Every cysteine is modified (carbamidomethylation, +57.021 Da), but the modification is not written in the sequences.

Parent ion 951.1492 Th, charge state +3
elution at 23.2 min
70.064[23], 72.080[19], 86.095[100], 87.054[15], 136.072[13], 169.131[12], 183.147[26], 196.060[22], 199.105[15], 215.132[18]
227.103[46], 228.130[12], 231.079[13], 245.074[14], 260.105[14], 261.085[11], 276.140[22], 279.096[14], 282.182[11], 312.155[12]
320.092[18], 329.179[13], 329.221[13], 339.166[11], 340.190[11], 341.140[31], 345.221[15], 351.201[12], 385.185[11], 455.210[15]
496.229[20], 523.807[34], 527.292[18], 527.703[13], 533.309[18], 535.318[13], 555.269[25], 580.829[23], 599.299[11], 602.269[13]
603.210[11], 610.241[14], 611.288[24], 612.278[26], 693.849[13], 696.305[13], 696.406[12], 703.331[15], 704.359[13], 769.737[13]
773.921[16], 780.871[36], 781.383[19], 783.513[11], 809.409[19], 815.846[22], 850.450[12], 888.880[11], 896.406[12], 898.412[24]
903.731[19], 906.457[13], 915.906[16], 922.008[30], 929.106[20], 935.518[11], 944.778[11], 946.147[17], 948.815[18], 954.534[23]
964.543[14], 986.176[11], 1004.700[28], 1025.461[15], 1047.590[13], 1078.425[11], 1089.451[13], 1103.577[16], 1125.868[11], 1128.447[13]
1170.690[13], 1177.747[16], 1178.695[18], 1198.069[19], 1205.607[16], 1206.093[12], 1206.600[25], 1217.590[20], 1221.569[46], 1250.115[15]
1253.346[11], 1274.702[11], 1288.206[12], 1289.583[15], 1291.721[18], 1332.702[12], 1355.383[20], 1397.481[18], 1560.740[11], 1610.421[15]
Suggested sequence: LPIPDSQVITINPELPVEEAAEDYAK, probability 60%
Precursor neutral mass: 2850.426 Da
Fragment annotation: immonium P 70.064; immonium V 72.080; immonium L/I 86.095; immonium N 87.054; a2 183.147; int(PEL) 340.190; y11-H2O^2+ 602.269; y11^2+ 611.288; y14^2+ 780.871; y8 896.406; y9 1025.461; b10-NH3 1047.590; y11 1221.569; b12-NH3 1274.702; b12 1291.721; y14 1560.740

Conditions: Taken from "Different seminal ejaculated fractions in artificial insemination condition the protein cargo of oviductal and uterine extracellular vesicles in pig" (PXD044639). Organism(s): Sus scrofa domesticus. Sample conditions: strain: Large White x Landrace crossbred sows; time: day 6 after onset of estrus or insemination; method: Agilent 6550 Q-TOF, reversed-phase C18, positive ESI, auto MS/MS. The digestion used trypsin. Ion dissociation was performed by CID.